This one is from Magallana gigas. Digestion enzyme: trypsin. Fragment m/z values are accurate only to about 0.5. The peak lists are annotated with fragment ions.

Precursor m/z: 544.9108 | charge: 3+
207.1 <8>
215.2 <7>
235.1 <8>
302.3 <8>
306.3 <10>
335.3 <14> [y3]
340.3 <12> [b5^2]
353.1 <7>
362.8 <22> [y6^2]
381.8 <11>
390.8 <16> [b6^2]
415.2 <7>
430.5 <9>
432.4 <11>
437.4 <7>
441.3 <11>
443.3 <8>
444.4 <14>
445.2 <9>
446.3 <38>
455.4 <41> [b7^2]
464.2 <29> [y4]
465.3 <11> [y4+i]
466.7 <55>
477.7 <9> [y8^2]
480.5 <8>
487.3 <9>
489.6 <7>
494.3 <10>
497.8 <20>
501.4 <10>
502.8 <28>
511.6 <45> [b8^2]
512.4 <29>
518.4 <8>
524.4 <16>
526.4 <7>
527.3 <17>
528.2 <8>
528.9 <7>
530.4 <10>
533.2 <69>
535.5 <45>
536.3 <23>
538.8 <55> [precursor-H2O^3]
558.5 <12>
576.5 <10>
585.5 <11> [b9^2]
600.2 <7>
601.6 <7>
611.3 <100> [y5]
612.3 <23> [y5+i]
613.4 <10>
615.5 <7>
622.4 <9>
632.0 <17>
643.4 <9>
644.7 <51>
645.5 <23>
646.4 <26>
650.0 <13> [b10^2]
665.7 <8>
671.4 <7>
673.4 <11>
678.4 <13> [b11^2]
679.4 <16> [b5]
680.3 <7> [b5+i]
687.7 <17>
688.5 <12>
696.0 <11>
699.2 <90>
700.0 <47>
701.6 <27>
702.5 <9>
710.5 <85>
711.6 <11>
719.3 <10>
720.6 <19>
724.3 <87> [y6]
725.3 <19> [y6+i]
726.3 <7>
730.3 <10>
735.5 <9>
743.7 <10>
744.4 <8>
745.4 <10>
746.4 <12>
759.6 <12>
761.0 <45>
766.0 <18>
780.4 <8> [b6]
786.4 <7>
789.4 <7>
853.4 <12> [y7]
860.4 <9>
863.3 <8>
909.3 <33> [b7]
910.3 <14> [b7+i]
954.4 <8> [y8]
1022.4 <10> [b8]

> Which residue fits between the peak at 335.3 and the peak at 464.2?
Taking the difference yields 128.9, in agreement with glutamate (E), residue mass 129.0.

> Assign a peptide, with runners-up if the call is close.
C[Carbamidomethyl]FHYATELFEGMK
Reliability: 99%
Close rivals: none in contention

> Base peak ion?
The peak at m/z 611.3 is assigned to y5, which represents the last 5 residues (FEGMK), charge 1+.

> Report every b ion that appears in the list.
b5, b6, b7, b8, b9, b10 and b11.

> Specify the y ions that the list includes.
y3, y4, y5, y6, y7 and y8.

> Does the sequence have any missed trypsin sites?
The peptide contains none.